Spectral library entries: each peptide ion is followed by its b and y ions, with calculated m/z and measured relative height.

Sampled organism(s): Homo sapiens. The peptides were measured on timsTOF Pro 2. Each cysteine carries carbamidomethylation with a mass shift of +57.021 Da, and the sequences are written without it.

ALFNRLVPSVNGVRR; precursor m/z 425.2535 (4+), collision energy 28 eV
331.220|190 y2
358.216|211 b6^2
456.277|78 b8^2
487.310|47 y4
492.291|202 y9^2
548.833|999 y10^2
549.327|349 b10^2
601.353|225 y5
602.341|52 b5
606.348|104 b11^2
700.421|59 y6
715.425|55 b6
983.574|100 y9

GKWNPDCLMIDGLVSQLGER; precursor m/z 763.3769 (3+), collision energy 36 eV
361.183|928 y3
372.203|482 b3
474.267|178 y4
602.326|178 y5
689.358|999 y6
788.426|428 y7
853.416|392 y15^2
958.532|196 y9
971.440|446 b8
1073.559|178 y10
1186.643|196 y11
1215.565|428 b10
1317.683|392 y12
1500.697|178 b13

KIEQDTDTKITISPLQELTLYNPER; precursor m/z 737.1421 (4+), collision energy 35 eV
250.147|84 b4^2
396.206|289 y6^2
401.214|295 y3
515.257|415 y4
530.269|70 b9^2
614.314|274 b5
637.335|84 b11^2
678.321|999 y5
693.877|464 b12^2
737.393|929 b13^2
791.405|598 y6
830.389|155 b7
836.949|91 y14^2
842.462|281 b15^2
892.452|331 y7
906.491|77 b16^2
931.437|331 b8
971.012|380 b17^2
1005.536|155 y8
1027.554|176 b18^2
1059.532|162 b9
1078.078|183 b19^2
1134.579|169 y9
1134.620|70 b20^2
1172.616|232 b10
1273.663|162 b11

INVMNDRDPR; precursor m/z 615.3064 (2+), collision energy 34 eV
228.134|166 b2
272.172|999 y2
327.203|188 b3
572.286|87 b5
687.313|116 b6
843.414|76 b7
958.441|590 b8
1055.494|181 b9

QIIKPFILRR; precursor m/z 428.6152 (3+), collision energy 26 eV
352.732|373 y5^2
401.258|626 y6^2
444.304|939 y3
465.306|731 y7^2
521.848|999 y8^2
578.390|164 y9^2
704.457|656 y5
801.509|805 y6
840.534|492 b7